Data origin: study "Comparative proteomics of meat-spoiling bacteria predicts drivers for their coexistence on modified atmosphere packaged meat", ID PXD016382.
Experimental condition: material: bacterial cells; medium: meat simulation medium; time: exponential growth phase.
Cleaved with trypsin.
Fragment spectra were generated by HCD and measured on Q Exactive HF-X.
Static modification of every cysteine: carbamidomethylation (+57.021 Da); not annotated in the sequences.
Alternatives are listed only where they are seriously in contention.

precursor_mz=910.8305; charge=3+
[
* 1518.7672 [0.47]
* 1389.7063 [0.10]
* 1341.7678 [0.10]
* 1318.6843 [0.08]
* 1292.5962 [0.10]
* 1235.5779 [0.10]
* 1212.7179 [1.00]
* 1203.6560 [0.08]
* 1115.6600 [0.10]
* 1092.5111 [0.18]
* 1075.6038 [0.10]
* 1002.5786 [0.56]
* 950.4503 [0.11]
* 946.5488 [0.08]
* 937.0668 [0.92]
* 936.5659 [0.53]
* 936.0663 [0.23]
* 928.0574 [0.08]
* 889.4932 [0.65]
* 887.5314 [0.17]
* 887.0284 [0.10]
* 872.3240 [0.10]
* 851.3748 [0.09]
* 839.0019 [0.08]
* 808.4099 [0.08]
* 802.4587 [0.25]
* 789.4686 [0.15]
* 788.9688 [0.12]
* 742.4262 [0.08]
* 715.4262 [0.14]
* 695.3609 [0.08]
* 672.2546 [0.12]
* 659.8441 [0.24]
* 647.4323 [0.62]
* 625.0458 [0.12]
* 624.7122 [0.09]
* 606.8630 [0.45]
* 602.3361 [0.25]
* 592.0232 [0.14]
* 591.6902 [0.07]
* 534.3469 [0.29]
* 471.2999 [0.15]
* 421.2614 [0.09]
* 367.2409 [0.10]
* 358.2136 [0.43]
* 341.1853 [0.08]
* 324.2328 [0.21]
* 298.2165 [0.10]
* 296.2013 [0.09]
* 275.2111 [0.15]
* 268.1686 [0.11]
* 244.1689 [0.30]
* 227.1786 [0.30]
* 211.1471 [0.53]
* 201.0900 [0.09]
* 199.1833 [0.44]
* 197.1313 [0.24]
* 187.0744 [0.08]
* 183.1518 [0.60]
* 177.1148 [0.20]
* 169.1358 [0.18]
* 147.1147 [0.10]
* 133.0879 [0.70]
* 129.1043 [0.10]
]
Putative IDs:
- IIAVHIPSDEQDAEPILSSIMINPK, probability 0.99
PTMs: none
Precursor mass error: +14.2 ppm
Bonds covered: 19 of 24
Protein's organism: Carnobacterium divergens
Assigned peaks:
- 1212.7179: y11
- 889.4932: y8
- 647.4323: b6
- 183.1518: IP-CO internal
- 1002.5786: y9
- 211.1471: IP internal
- 1518.7672: b14
- 606.8630: y11++
- 199.1833: a2
- 358.2136: y3
- 244.1689: y2
- 227.1786: b2
- 534.3469: b5
- 802.4587: y7
- 602.3361: y5
- 659.8441: b12++
- 324.2328: PIL internal
- 471.2999: y4
- 715.4262: y6
- 672.2546: PSDEQD internal
- 298.2165: b3
- 1115.6600: y10
- 129.1043: y1-H2O
- 147.1147: y1
- 1341.7678: y12
- 201.0900: AE internal
- 421.2614: IAVH internal
- 187.0744: DA internal
- 946.5488: b9
- 1318.6843: b12
- 341.1853: y3-NH3
- 695.3609: b13++
- 1203.6560: b11
- 808.4099: b15++